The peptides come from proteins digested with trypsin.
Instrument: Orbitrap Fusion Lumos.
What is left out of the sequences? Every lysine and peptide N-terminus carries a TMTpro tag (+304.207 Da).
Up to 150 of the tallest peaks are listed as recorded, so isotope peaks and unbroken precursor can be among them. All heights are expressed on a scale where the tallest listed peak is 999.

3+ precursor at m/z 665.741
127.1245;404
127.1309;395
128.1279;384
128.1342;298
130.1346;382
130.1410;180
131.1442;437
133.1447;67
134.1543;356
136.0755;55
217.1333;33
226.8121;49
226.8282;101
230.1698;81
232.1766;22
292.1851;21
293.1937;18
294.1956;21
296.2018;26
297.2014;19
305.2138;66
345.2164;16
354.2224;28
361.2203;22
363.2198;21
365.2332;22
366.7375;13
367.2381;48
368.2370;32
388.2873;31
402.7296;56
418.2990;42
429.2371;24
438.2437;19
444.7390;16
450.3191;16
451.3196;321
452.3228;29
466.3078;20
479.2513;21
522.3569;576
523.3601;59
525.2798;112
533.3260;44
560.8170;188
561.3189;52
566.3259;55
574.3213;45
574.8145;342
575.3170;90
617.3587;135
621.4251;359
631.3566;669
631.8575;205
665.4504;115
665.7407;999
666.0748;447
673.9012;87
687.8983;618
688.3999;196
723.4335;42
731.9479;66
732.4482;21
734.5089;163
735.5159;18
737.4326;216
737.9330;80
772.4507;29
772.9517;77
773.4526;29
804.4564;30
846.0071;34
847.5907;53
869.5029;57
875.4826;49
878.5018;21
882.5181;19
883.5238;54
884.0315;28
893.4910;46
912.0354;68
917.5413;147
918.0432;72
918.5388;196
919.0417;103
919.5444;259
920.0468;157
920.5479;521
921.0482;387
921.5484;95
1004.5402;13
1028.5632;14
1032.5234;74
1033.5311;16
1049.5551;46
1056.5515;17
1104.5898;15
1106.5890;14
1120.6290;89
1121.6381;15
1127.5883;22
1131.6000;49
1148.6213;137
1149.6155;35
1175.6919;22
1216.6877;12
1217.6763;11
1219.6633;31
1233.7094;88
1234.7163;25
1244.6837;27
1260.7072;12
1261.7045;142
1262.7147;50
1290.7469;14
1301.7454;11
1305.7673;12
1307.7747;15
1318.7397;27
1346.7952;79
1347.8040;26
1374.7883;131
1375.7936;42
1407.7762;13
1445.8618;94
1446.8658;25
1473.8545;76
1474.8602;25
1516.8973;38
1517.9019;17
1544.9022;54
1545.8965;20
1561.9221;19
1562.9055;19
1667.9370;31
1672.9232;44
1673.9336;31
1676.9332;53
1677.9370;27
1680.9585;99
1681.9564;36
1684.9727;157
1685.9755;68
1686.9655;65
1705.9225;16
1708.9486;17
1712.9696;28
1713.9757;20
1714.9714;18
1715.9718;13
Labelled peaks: 127.1245 = reporter ion, 127.1309 = reporter ion, 128.1279 = reporter ion, 128.1342 = reporter ion, 130.1346 = reporter ion, 130.1410 = reporter ion, 131.1442 = reporter ion, 133.1447 = reporter ion, 134.1543 = reporter ion, 305.2138 = tag ion, 345.2164 = b3++, 402.7296 = b4++, 418.2990 = b1, 444.7390 = b5-NH3++, 451.3196 = y1, 452.3228 = y1 M+1, 522.3569 = y2, 523.3601 = y2 M+1, 525.2798 = b7++, 533.3260 = b2, 574.8145 = b8++, 575.3170 = b8++ M+1, 621.4251 = y3, 631.3566 = b9++, 631.8575 = b9++ M+1, 665.7407 = prec+++, 666.0748 = prec+++ M+1, 687.8983 = b10++, 688.3999 = b10++ M+1, 723.4335 = y11-NH3++, 731.9479 = y11++, 732.4482 = y11++ M+1, 734.5089 = y4, 735.5159 = y4 M+1, 737.4326 = b11++, 737.9330 = b11++ M+1, 772.9517 = b12++, 773.4526 = b12++ M+1, 804.4564 = b4, 847.5907 = y5, 1032.5234 = b7-NH3, 1033.5311 = b7-NH3 M+1, 1049.5551 = b7, 1120.6290 = a8, 1121.6381 = a8 M+1, 1131.6000 = b8-NH3, 1148.6213 = b8, 1149.6155 = b8 M+1, 1233.7094 = a9, 1234.7163 = a9 M+1, 1244.6837 = b9-NH3, 1261.7045 = b9, 1262.7147 = b9 M+1, 1346.7952 = a10, 1347.8040 = a10 M+1, 1374.7883 = b10, 1375.7936 = b10 M+1, 1445.8618 = y11-NH3, 1446.8658 = y11-NH3 M+1, 1473.8545 = b11, 1474.8602 = b11 M+1, 1516.8973 = a12, 1517.9019 = a12 M+1, 1544.9022 = b12, 1545.8965 = b12 M+1
Shortlist: {"LDRDTSGVLLVAK": 0.99}
Precursor neutral mass: 1994.201 Da
Order not shown by the fragments: T5-G7
Probable co-eluting peptide: IGTDTTYAPFSSK (3+, m/z 666.03): 772.4507 = y4, 869.5029 = y5, 893.4910 = b6, 1056.5515 = b7, 1127.5883 = b8